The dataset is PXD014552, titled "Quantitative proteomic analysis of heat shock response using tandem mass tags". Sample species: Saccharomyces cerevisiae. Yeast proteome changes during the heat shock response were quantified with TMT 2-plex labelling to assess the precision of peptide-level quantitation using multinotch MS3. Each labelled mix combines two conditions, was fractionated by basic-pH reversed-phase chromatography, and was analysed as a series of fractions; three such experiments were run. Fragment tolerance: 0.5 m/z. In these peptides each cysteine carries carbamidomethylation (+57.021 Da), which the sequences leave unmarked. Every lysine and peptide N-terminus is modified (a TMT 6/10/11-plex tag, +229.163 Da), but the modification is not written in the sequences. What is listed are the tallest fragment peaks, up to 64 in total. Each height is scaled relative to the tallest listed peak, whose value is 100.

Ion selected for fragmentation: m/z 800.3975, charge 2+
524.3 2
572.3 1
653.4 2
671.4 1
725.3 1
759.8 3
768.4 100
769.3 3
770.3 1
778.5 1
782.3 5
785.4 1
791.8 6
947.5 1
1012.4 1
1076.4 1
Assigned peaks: nothing assigned
Plausible peptides: no confident match